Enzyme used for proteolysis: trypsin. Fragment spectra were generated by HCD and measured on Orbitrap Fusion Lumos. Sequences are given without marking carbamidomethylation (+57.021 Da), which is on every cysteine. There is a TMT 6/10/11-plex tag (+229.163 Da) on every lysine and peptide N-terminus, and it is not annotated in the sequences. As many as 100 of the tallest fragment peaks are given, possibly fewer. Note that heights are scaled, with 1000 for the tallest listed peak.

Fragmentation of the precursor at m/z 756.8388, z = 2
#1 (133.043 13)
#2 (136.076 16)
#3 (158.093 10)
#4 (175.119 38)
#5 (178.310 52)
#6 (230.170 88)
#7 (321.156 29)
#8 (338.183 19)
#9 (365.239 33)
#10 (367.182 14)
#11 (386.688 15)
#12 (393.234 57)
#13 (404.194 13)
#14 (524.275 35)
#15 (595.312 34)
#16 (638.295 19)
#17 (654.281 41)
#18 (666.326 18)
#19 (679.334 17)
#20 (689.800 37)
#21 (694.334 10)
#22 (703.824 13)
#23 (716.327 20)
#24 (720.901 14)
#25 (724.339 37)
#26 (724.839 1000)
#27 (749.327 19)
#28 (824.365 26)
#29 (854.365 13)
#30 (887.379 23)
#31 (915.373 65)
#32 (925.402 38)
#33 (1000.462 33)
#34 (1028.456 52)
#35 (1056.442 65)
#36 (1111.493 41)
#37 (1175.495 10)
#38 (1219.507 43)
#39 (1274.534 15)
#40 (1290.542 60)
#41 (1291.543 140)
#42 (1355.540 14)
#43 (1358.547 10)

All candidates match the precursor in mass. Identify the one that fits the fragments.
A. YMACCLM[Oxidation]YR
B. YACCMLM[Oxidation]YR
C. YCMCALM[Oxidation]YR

The answer is A, YMACCLM[Oxidation]YR.

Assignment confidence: near certain, 99%
Annotation:
133.04,imm C(cam)
136.08,imm Y
158.09,y1-NH3
175.12,y1
230.17,whole tag
321.16,y2-NH3
338.18,y2
365.24,a1
393.23,b1
524.28,b2
595.31,b3
694.33,y5-CH4SO
724.84,parent-CH4SO 2+
854.37,y6-CH4SO
887.38,a5
915.37,b5
925.40,y7-CH4SO
1000.46,a6
1028.46,b6
1056.44,y8-CH4SO
1111.49,b7-CH4SO
1175.50,b7